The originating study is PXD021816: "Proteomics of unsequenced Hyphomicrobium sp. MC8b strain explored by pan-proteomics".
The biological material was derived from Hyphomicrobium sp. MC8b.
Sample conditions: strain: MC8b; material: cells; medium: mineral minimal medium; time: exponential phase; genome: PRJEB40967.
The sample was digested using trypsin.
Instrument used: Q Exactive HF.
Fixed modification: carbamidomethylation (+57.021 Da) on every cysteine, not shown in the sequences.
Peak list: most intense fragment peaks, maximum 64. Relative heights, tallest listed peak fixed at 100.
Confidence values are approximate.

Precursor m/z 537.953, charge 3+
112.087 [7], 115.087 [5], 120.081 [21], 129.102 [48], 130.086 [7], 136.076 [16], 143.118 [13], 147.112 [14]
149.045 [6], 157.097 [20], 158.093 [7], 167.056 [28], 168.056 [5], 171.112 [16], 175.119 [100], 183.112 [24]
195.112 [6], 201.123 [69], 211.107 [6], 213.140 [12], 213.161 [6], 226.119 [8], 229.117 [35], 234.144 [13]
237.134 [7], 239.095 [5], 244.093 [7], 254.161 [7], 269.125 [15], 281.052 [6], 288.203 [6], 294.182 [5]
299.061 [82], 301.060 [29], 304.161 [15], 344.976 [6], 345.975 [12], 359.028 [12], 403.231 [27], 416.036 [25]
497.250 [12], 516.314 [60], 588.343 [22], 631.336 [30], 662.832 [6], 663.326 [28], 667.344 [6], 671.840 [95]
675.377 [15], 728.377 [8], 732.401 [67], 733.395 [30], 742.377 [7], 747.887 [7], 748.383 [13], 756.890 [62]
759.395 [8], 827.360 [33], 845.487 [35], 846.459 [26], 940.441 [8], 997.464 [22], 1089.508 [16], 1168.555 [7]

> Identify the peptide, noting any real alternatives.
* VGLPRNESQDLVER 0.99

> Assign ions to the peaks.
immonium R-NH3 112.087; a2 129.102; internal-GL-CO 143.118; b2 157.097; y1-NH3 158.093; internal-GL 171.112; y1 175.119; internal-LV 213.161; internal-NE 244.093; internal-PR 254.161; y2 304.161; y3 403.231; internal-PRNE 497.250; y4 516.314; y5 631.336; y11-H2O++ 662.832; y11-NH3++ 663.326; y11++ 671.840; y12++ 728.377; y6-NH3 742.377; y13-H2O++ 747.887; y13-NH3++ 748.383; y13++ 756.890; y6 759.395; y9 1089.508
Probably co-isolated: EVIGSGGSVIR (2+), giving b2 229.117; y2 288.203; y6 588.343; y7 675.377; y8 732.401; y9 845.487